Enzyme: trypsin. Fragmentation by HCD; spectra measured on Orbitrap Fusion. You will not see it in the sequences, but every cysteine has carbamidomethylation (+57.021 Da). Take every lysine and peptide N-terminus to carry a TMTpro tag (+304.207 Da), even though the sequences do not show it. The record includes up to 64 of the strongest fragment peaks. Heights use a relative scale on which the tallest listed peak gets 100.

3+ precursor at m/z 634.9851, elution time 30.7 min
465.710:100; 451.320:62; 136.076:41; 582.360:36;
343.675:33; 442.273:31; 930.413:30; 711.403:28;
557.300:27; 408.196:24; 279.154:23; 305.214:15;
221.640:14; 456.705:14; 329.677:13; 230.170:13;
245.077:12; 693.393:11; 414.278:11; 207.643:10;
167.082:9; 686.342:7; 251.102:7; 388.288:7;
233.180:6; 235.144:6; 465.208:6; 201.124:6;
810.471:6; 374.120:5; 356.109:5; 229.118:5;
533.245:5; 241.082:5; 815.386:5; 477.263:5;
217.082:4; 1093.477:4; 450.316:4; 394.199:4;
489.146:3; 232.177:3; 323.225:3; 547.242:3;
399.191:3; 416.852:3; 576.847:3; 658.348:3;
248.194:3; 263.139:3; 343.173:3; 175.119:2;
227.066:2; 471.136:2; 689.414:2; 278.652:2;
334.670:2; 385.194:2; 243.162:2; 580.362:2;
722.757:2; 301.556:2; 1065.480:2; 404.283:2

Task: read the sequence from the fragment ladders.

The 3+ precursor ion, m/z 634.9851, has neutral mass 1901.933 Da.

The y ladder begins at 19.018 (water plus a proton) and is read from the C-terminus:
y1 451.320: +432.302 = K(+304.21)
y2 582.360: +131.040 = M
y3 711.403: +129.043 = E
y4 810.471: +99.068 = V
Last y -> MH+ (whole peptide): 1092.47 = an unread stretch

b ladder from the N-terminus, baseline proton = 1.007:
b1 442.273: +441.266 = H with the terminal +304.21
b2 557.300: +115.027 = D
b3 686.342: +129.042 = E
b4 815.386: +129.044 = E
b5 930.413: +115.027 = D
b6 1093.477: +163.064 = Y

Peptide match HDEEDYVEMK; calc. mass 1901.933 Da.

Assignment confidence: 99%
Fragment annotation:
y1+: 451.32
y2+: 582.36
y3+: 711.40
y4+: 810.47
b1+: 442.27
b1++: 221.64
b2+: 557.30
b2++: 279.15
b3+: 686.34
b3++: 343.68
b4+: 815.39
b4++: 408.20
b5+: 930.41
b5++: 465.71
b6+: 1093.48
b6++: 547.24
y3-H2O+: 693.39
b3-H2O++: 334.67
b4-H2O++: 399.19
b5-H2O++: 456.71
a1+: 414.28
a3+: 658.35
a6+: 1065.48
internal-VE-CO: 201.12
internal-DE-CO: 217.08
internal-DE-H2O: 227.07
internal-VE: 229.12
internal-YV-CO: 235.14
internal-DE: 245.08
internal-YV: 263.14
internal-DEE-H2O: 356.11
internal-DEE: 374.12
internal-DEED: 489.15
Y immonium: 136.08
cleaved tag: 305.21